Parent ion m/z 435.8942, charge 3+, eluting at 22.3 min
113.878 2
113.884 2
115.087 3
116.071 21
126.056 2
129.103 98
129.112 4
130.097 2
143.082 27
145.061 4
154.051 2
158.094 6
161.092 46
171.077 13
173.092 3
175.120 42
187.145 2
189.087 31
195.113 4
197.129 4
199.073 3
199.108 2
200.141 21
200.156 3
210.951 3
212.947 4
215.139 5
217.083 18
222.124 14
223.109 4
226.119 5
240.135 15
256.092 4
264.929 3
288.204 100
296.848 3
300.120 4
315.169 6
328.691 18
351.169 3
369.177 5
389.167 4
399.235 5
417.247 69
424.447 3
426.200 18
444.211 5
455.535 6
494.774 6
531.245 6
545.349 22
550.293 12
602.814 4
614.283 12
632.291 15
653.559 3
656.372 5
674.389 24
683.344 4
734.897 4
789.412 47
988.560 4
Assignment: TSEAKDEKELR - 99%
PTMs: none; Theoretical neutral mass: 1304.6572 Da; Mass error: +2.7 ppm; Matched intensity: 64%; Backbone bonds with an ion: 10 of 10; Protein match: DNA-(apurinic or apyrimidinic site) endonuclease 2 (APEX2, Q9UBZ4); Position in protein: 442-452; Measured neutral mass: 1304.661 Da; Residues whose order the peaks leave open: none
Fragment annotation:
y2 288.204
y3 417.247
y6 789.412
a2 161.092
y1 175.120
b2 189.087
y5 674.389
y4 545.349
int AK 200.141
y5-H2O^2 328.691
int SE 217.083
b6 632.291
b2-H2O 171.077
y9-H2O^2 550.293
b6-H2O 614.283
int AKD 315.169
y1-NH3 158.094
y8^2 494.774
int EAKD 444.211
y3-H2O 399.235
y5-H2O 656.372
b3-H2O 300.120
y10^2 602.814
b4 389.167
int SE-H2O 199.073

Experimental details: Sample species: Homo sapiens. Cleaved with trypsin. Fragment ions were generated by HCD.